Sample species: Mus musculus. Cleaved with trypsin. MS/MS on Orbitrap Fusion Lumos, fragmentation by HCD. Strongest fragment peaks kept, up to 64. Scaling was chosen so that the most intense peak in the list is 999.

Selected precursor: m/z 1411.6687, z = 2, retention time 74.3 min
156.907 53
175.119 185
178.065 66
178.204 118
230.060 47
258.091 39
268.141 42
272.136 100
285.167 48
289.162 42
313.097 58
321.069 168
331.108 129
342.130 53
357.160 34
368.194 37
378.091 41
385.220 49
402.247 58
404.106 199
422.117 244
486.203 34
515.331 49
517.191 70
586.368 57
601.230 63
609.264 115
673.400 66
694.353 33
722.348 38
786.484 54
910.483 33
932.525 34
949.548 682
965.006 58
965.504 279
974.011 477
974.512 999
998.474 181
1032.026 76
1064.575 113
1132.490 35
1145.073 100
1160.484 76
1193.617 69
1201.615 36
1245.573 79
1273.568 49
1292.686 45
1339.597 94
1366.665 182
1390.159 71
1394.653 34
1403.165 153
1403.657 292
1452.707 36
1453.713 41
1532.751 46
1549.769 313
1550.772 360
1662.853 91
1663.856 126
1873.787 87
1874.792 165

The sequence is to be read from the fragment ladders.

The precursor at m/z 1411.6687 with charge 2+ has a neutral mass of 2821.323 Da.

Reading the y ions from the C-terminus, with water plus a proton (19.018) as the start:
y1 175.119: +156.101 = R
y2 289.162: +114.043 = N
y3 402.247: +113.085 = L/I
y4 515.331: +113.084 = L/I
y5 586.368: +71.037 = A
y6 673.400: +87.032 = S
y7 786.484: +113.084 = L/I
y8 949.548: +163.064 = Y
y9 1064.575: +115.027 = D
y10 1193.617: +129.042 = E
y11 1292.686: +99.069 = V
y12 1452.707: +160.021 = C(+57.02)
y13 1549.769: +97.062 = P
y14 1662.853: +113.084 = L/I
MH+ - last y ion: 1159.48 = an unresolved gap

We read the b series from the N-terminus, starting from a proton (1.007):
b2 321.069: +320.062 = a mass that would fit C(+57.02) + C(+57.02)
b3 422.117: +101.048 = T
b ion 1160.484: +738.367 = an unresolved gap
b ion 1273.568: +113.084 = L/I
b ion 1873.787: +600.219 = an unresolved gap

These steps get as far as <gap 320.062>T<gap 738.367>LPC(cam)VEDYLSALLNR, leaving the gaps open. Leu and Ile weigh the same, so both are written L.

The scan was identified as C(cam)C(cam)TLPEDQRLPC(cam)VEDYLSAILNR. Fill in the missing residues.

The gap of 320.062 is C(cam)C(cam), calculated 320.061.
The gap of 738.367 is LPEDQR, calculated 738.366.
Peptide mass: 2821.320 Da (calculated).

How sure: secure, 99%
Fragment annotation: y1 (175.12), y2 (289.16), y3 (402.25), y4 (515.33), y5 (586.37), y6 (673.40), y7 (786.48), y8 (949.55), y9 (1064.58), y10 (1193.62), y11 (1292.69), y12 (1452.71), y13 (1549.77), y14 (1662.85), y16++ (974.01), b2 (321.07), b3 (422.12), b9 (1160.48), b10 (1273.57), b15 (1873.79), y2-NH3 (272.14), y3-NH3 (385.22), y8-NH3 (932.53), y13-NH3 (1532.75), y16-H2O++ (965.01), y16-NH3++ (965.50), b3-H2O (404.11), b4-H2O (517.19), a9 (1132.49), a10 (1245.57), parent-NH3++ (1403.17), int PC(cam) (258.09), int QR (285.17), int PED (342.13), int PC(cam)V (357.16), int PC(cam)VE (486.20), int PC(cam)VED (601.23), y16++ 13C (974.51), parent-NH3++ 13C (1403.66), y12 13C (1453.71), y13 13C (1550.77), y14 13C (1663.86), b15 13C (1874.79)